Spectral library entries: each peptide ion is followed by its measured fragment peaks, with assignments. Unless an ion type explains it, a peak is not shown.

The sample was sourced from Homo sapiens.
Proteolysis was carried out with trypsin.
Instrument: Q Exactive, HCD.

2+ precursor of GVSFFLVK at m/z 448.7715
72.082	32	immonium V
84.082	5	immonium K-NH3
86.098	30	immonium L/I
120.082	27	immonium F
129.104	100	a2
130.088	4	y1-NH3
147.114	12	y1
157.099	23	b2
207.114	6	int. SF-CO
235.110	5	int. SF
246.184	9	y2
359.268	5	y3
382.181	20	int. SFF
439.762	2	prec-H2O(2+)
495.266	7	int. SFFL
506.339	7	y4
740.443	21	y6
Chance of being right: 0.99

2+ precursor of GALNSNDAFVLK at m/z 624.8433
87.056	24	immonium N
101.072	63	a2
120.082	100	immonium F
129.067	27	b2
129.104	71	y1-H2O
130.087	38	y1-NH3
147.115	94	y1
242.153	29	b3
260.202	46	y2
359.273	24	y3
506.335	25	y4
577.379	24	y5
806.451	39	y7
893.484	80	y8
990.499	35	y9-NH3
1007.524	80	y9
Chance of being right: 0.99

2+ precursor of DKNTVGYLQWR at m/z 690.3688
101.073	11	immonium Q
136.078	27	immonium Y
175.121	55	y1
226.123	41	b2-H2O
358.167	21	b3
441.218	11	b4-H2O
540.287	11	b5-H2O
559.798	12	y9-H2O(2+)
602.342	11	y4
681.352	22	prec-H2O(2+)
681.856	22	prec-NH3(2+)
765.417	14	y5
822.437	100	y6
921.507	44	y7
1005.503	33	y8-NH3
1022.542	63	y8
1118.583	16	y9-H2O
1119.549	17	y9-NH3
1136.593	87	y9
Chance of being right: 0.99

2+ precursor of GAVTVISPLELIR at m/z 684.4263
101.072	26	a2
102.056	26	immonium E
129.067	15	b2
175.121	19	y1
200.142	80	a3
228.136	50	b3
288.206	12	y2
311.175	47	b4-H2O
329.188	22	b4
410.242	25	b5-H2O
428.256	13	b5
740.481	33	y6
827.511	69	y7
940.591	100	y8
1039.651	30	y9
1140.692	22	y10
Chance of being right: 0.99